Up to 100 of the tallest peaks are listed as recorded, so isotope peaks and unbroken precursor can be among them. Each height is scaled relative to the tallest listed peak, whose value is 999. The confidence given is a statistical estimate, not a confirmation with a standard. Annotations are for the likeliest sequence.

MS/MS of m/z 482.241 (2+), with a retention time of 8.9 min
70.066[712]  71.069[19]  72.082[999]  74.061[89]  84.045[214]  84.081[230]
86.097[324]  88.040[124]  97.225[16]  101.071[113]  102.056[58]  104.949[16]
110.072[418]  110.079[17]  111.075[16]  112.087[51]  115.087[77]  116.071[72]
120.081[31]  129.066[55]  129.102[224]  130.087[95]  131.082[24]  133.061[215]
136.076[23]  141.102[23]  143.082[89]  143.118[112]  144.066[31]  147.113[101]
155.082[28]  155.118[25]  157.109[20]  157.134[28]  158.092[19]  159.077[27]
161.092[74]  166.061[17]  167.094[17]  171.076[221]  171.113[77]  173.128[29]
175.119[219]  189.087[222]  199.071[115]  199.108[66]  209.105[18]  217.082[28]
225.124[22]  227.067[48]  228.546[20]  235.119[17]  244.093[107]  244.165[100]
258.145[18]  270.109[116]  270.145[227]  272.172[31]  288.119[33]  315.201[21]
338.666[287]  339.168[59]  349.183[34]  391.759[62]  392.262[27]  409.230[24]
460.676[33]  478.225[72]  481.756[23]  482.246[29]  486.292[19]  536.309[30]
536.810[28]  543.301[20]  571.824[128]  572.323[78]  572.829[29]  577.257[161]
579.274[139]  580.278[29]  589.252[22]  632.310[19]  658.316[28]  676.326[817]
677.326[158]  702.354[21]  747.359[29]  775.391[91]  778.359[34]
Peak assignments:
ion	m/z
y1 +R	175.119
y3 +SS	349.183
y4 +E	478.225
y5 +T	579.274
y6 +P	676.326
y6^2+	338.666
y7 +V	775.391
b2 +ST	189.087
y1-18	157.109
y1-17	158.092
y6-18	658.316
b2-18	171.076
b3-18	270.145
a2	161.092
PT-28 internal	171.113
ES-18 internal	199.071
PT internal	199.108
ES internal	217.082
imm(P)	70.066
imm(V)	72.082
imm(T)	74.061
imm(E-18)	84.045
imm(E)	102.056
imm(R-17)	112.087
imm(P) isotope	71.069
y6^2+ isotope	339.168
y5 isotope	580.278
y6 isotope	677.326
Call: STVPTESSR
How sure: secure
Other candidates: none in contention
Modifications: none | Formula: C38H66N12O17 | Theoretical neutral mass: 962.4669 Da | Share of listed intensity explained: 56% | Cleavages seen: 6 of 8 | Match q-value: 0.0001 | From protein: Serine/threonine protein kinase (MXAN_7208, Q1CWA2) | Position in protein: 2-10 | Taxon: Myxococcus xanthus | Order taken from the database: S1-T2

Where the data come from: The sample material stems from Myxococcus xanthus DK 1622. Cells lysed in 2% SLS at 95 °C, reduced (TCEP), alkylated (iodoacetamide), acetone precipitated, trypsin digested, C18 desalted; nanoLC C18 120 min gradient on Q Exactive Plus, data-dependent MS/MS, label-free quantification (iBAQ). The sample: strain: DK1622 derivative. Cleaved with trypsin.